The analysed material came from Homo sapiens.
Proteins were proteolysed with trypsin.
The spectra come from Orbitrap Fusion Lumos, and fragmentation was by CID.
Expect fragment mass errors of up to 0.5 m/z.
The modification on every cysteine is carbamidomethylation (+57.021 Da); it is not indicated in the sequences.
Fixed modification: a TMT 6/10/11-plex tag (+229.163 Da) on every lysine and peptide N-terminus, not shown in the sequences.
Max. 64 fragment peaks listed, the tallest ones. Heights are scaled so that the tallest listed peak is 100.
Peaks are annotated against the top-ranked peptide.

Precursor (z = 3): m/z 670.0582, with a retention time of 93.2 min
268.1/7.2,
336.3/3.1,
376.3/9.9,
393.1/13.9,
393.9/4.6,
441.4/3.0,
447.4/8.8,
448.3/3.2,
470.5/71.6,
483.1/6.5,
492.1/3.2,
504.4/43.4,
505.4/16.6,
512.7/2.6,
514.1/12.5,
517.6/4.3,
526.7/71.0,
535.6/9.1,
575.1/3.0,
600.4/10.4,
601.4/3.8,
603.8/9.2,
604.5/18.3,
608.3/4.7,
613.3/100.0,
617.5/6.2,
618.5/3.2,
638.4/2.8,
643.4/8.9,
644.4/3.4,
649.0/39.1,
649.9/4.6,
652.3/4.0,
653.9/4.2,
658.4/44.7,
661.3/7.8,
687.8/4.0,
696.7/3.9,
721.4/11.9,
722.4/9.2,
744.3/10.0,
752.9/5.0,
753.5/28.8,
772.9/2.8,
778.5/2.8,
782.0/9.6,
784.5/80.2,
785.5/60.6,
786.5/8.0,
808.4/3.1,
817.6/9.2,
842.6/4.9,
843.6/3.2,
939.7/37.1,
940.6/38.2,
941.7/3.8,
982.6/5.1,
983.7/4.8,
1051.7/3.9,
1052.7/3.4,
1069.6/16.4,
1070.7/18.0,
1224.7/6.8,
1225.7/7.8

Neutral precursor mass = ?
Using (m/z − 1.00728) × 3, the mass is 2007.153 Da.

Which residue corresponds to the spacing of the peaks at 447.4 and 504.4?
The residue matching the gap of 57.0 is glycine (G), residue mass 57.0.

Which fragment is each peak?
y1 376.3 | b8++ or y6++ 393.1 | b9++ 441.4 | y2 447.4 | y2 M+1 448.3 | y8++ 470.5 | y3 504.4 | y3 M+1 505.4 | y9++ 514.1 | b11-H2O++ 526.7 | b11++ 535.6 | b6 600.4 | b6 M+1 601.4 | y11++ 613.3 | y4 617.5 | y4 M+1 618.5 | a7 643.4 | b8 784.5 | y7 842.6 | y7 M+1 843.6 | y8 939.7 | b10 982.6 | b11-H2O 1051.7 | b11 1069.6 | y11 1224.7

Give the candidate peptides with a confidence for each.
GGAAGGALPTSPGPALGAK
P(correct): 99%

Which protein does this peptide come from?
Inactive phospholipase C-like protein 2 (PLCL2, Q9UPR0), residues 7 to 25.